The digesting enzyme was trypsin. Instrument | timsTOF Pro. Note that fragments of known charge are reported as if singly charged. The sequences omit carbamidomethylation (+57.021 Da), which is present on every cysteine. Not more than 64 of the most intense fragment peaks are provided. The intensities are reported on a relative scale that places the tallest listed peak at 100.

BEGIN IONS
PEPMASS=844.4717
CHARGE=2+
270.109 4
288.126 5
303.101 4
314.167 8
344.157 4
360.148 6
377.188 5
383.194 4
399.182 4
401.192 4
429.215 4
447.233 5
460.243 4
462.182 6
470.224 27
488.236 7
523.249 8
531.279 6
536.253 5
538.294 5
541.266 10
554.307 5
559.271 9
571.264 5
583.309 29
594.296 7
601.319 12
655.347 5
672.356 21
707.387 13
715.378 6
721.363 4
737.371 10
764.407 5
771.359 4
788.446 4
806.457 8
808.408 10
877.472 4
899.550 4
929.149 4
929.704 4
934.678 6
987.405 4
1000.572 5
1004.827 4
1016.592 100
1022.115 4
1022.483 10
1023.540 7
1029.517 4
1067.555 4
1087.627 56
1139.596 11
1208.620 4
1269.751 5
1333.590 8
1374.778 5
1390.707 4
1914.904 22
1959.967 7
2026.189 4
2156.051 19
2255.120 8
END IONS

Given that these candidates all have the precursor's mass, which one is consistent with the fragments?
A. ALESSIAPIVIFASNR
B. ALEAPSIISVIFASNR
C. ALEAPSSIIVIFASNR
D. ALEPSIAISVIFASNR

Choice A (ALESSIAPIVIFASNR). Matched b and y ions: 11 for A, 6 for B, 6 for C and 6 for D.

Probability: 0.99
Explained peaks:
| m/z | ion |
|---|---|
| 314.167 | b3+ |
| 383.194 | b4-H2O+ |
| 429.215 | y4-H2O+ |
| 447.233 | y4+ |
| 460.243 | a5+ |
| 470.224 | b5-H2O+ |
| 488.236 | b5+ |
| 583.309 | b6-H2O+ |
| 594.296 | y5+ |
| 601.319 | b6+ |
| 672.356 | b7+ |
| 707.387 | y6+ |
| 788.446 | y7-H2O+ |
| 806.457 | y7+ |
| 1016.592 | y9+ |
| 1087.627 | y10+ |
| 1269.751 | y12-H2O+ |
| 1374.778 | y13+ |